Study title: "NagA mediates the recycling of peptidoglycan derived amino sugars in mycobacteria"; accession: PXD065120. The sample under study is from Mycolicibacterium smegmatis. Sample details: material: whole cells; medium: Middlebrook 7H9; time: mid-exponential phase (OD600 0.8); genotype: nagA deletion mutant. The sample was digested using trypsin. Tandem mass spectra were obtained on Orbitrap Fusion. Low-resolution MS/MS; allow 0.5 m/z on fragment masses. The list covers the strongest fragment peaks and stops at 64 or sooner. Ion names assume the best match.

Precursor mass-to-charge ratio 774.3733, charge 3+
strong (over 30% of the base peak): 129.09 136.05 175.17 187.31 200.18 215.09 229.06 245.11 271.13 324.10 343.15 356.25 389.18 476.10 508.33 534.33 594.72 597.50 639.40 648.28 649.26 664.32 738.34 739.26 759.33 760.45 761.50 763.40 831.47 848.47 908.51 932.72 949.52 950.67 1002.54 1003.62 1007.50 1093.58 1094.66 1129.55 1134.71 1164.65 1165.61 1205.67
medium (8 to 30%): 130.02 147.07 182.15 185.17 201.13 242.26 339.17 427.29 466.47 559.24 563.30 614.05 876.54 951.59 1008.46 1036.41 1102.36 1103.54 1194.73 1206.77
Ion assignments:
| m/z | ion |
|---|---|
| 175.17 | y1 |
| 534.33 | y4 |
| 648.28 | y5 |
| 761.50 | y6 |
| 848.47 | y7 |
| 949.52 | y8 |
| 597.50 | y10^2 |
| 324.10 | b3 |
| 508.33 | b5 |
| 639.40 | b6 |
| 738.34 | b7 |
| 136.05 | immonium Y |
| 739.26 | b7 13C |
Likeliest peptide: GEHIAMVFQDPM[Oxidation]TSLNPVYR
Estimated confidence: 99%
Mods: oxidation on M12 | Molecular formula: C102H157N27O31S2 | Precursor error: +0.0 ppm | Explained intensity: 26% | Backbone bonds with an ion: 11 of 19 | From protein: Oligopeptide/dipeptide ABC transporter, ATPase subunit (MSMEI_0624, I7F683) | Precursor neutral mass: 2320.098 Da | Order not fixed by the main ion series: G1-H3, I4-A5, F8-D10, P11-M12, P17-Y19